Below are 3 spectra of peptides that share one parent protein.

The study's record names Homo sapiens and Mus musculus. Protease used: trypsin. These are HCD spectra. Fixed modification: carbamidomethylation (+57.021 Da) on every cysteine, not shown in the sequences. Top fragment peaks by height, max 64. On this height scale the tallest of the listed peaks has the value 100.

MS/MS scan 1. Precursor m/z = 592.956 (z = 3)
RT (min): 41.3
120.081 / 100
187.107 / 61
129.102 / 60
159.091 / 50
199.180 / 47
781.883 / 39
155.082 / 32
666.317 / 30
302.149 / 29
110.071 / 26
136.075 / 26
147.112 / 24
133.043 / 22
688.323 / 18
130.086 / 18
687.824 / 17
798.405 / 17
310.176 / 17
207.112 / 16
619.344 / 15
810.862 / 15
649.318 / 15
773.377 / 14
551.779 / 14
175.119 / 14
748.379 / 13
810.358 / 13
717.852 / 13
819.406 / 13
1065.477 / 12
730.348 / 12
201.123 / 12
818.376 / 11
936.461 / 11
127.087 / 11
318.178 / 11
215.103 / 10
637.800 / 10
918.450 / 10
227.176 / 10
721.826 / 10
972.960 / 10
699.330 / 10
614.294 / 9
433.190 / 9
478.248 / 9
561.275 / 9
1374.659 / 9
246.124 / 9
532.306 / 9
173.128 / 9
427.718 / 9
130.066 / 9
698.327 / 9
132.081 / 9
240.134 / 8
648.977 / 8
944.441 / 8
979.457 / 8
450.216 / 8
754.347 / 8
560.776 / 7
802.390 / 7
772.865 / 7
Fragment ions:
147.11: y1 +K
318.18: y3 +GN
532.31: y5 +TL
619.34: y6 +S
310.18: y6²⁺
748.38: y7 +E
819.41: y8 +A
979.46: y9 +C
717.85: y13²⁺
781.88: y14²⁺ +Q
215.10: b2 +DV
614.29: b5 +QDR
798.41: b7 +LA
730.35: b13²⁺
129.10: y1-H2O
130.09: y1-NH3
802.39: y8-NH3
772.87: y14-H2O²⁺
773.38: y14-NH3²⁺
721.83: b13-NH3²⁺
187.11: a2
133.04: imm. C(cam)
Possible sequences: {"DVQDRLACAESTLGNK": "99%"}

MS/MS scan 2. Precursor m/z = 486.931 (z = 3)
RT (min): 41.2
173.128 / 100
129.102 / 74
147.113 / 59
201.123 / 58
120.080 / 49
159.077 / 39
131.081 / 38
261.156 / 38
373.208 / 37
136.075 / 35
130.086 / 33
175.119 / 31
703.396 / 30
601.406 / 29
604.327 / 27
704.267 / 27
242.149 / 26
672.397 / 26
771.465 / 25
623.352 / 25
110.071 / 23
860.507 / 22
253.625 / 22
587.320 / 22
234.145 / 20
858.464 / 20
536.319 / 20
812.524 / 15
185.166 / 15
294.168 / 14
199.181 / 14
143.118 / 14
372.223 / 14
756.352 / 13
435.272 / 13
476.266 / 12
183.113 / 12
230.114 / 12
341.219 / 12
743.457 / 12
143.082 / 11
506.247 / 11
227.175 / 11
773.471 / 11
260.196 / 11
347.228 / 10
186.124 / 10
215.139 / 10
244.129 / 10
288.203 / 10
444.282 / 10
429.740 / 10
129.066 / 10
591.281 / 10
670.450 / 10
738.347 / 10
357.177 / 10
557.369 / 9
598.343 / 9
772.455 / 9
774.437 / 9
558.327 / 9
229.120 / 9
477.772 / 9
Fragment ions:
147.11: y1 +K
234.15: y2 +S
347.23: y3 +L
476.27: y4 +E
604.33: y5 +Q
703.40: y6 +V
774.44: y7 +A
242.15: b2 +LQ
341.22: b3 +V
129.10: y1-H2O
130.09: y1-NH3
Possible sequences: {"LQVEQSAVQELSK": "99%"}

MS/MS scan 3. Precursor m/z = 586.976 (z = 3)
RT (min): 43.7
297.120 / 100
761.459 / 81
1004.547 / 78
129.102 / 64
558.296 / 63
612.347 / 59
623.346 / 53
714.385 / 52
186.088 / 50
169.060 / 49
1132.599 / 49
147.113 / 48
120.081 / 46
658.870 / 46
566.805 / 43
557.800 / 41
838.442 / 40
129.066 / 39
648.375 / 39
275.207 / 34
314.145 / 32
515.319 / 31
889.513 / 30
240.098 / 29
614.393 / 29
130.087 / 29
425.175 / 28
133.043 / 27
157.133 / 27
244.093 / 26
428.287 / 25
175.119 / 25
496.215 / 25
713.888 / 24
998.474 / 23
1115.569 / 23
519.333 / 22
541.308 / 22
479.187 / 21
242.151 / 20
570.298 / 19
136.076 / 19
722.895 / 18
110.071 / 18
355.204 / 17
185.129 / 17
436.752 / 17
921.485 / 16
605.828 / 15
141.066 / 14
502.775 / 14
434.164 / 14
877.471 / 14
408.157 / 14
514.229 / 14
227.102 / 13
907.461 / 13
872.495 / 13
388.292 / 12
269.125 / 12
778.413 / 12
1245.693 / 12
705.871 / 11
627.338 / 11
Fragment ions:
147.11: y1 +K
275.21: y2 +K
388.29: y3 +L
519.33: y4 +M
648.38: y5 +E
761.46: y6 +L
889.51: y7 +Q
1004.55: y8 +D
502.78: y8²⁺
1132.60: y9 +Q
566.81: y9²⁺
1245.69: y10 +I
623.35: y10²⁺
658.87: y11²⁺ +A
722.90: y12²⁺ +Q
514.23: b5
129.10: y1-H2O
130.09: y1-NH3
872.50: y7-NH3
436.75: y7-NH3²⁺
1115.57: y9-NH3
557.80: y9-H2O²⁺
558.30: y9-NH3²⁺
713.89: y12-H2O²⁺
714.39: y12-NH3²⁺
778.41: y13-NH3²⁺
169.06: b2-H2O
297.12: b3-H2O
425.18: b4-H2O
496.22: b5-H2O
157.13: internal AI-CO
185.13: internal AI
186.09: internal GQ
242.15: internal IQ
244.09: internal QD
314.15: internal GQQ
Possible sequences: {"EGQQAIQDQLEMLKK": "90%"}

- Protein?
  Nesprin-1 (Syne1, Q6ZWR6, Mus musculus).